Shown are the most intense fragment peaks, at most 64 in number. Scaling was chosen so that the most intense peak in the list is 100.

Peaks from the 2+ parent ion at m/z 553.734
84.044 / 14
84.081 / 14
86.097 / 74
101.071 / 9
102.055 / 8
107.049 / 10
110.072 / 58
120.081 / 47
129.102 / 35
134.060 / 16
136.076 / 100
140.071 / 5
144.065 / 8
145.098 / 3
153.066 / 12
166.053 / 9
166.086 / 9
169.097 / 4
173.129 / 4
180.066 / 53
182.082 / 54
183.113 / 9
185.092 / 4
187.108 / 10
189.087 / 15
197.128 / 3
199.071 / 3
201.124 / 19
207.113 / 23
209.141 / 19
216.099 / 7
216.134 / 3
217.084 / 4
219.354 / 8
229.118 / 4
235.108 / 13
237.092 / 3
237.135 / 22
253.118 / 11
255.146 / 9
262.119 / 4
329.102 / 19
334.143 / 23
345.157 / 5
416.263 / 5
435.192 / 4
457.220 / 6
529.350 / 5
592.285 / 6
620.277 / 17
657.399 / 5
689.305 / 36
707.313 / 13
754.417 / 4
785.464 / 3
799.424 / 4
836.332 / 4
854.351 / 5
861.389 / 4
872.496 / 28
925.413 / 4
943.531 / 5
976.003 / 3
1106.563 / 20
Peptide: HVYGYSM[Oxidation]AY, almost certain, 99%
Chemical formula: C51H67N11O15S; Explained intensity: 39%; Backbone bonds with an ion: 6 of 8; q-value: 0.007; Protein match: 14 kDa phosphohistidine phosphatase (PHPT1, Q9NRX4); Position in protein: 89-97; Taxon: Homo sapiens; Neutral mass: 1105.453 Da
Annotation:
- Y immonium, 136.076
- H immonium, 110.072
- y1+, 182.082
- b6-H2O+, 689.305
- b2+, 237.135
- a2+, 209.141
- b5+, 620.277
- b6+, 707.313
- y2-H2O+, 235.108
- y2+, 253.118
- b4+, 457.220
- a5+, 592.285
- b6-H2O++, 345.157
- b7+, 854.351
- b8-CH4SO+, 861.389
- b4++, 229.118
- b7-H2O+, 836.332

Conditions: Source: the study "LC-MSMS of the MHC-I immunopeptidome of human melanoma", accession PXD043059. Sample organism: Homo sapiens. The sample: extract: MHC class I immunoprecipitated peptides. The peptides under study were measured in the absence of a protease digestion step. Acquired on orbitrap.